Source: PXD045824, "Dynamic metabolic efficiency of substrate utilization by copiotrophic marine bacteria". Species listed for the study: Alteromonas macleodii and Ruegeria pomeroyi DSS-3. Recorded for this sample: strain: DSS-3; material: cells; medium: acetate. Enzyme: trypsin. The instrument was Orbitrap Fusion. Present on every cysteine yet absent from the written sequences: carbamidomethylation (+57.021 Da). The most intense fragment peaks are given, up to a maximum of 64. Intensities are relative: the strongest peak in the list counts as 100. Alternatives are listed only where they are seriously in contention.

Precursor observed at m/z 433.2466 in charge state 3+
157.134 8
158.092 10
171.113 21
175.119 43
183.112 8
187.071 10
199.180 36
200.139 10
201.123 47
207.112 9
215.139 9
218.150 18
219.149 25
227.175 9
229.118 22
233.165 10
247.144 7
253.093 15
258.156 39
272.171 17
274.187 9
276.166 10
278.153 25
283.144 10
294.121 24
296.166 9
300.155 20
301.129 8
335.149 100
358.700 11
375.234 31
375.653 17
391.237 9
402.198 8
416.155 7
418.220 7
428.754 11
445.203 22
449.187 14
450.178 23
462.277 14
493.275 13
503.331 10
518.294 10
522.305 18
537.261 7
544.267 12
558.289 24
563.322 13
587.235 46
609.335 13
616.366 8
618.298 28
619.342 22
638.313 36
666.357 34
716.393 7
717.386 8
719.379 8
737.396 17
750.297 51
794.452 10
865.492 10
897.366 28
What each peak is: 175.12: y1 +R, 272.17: y2 +P, 258.16: y4^2 +SR, 428.75: y7^2 +ILD, 493.28: y8^2 +E, 158.09: y1-NH3
Suggested sequence: QAIEILDSRPR (confidence 90%)
PTMs: none | Theoretical neutral mass: 1296.7150 Da | Mass error: +2.3 ppm | Matched intensity: 11% | Bonds covered: 5 of 10 | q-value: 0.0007 | Protein: Malate dehydrogenase (SPO2932, Q5LPB6) | Location: 650-660 | Taxon: Ruegeria pomeroyi | Neutral mass: 1296.718 Da
Another precursor seems to contribute: VADLFYHDCR (3+, m/z 432.53): 171.11: b2, 335.15: y2, 450.18: y3, 587.24: y4, 750.30: y5, 897.37: y6